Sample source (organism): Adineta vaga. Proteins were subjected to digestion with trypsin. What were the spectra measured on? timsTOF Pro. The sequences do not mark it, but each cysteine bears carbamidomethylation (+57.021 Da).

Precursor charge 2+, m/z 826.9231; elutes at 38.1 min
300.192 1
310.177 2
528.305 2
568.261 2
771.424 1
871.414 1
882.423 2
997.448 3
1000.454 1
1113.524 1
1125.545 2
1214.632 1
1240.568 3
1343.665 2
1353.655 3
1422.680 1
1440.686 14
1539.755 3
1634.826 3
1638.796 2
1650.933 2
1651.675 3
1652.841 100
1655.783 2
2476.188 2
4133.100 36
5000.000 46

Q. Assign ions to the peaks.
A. y2 at 310.177, y4 at 568.261, y7 at 882.423, y8 at 997.448, y9 at 1125.545, y10 at 1240.568, y11 at 1353.655, y12 at 1440.686, y13 at 1539.755, b3 at 300.192, b5 at 528.305, b7 at 771.424, b11 at 1214.632, b12 at 1343.665, y12-H2O at 1422.680, p at 1652.841

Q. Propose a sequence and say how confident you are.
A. LVSIDKDSNIEEYK
Estimated probability: 99%

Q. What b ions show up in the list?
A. b3, b5, b7, b11 and b12.

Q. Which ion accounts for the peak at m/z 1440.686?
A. It is y12 at m/z 1440.686: the last 12 residues (SIDKDSNIEEYK), charge 1+.

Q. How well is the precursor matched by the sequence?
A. Against the calculated m/z of 826.9225, the error is +0.7 ppm.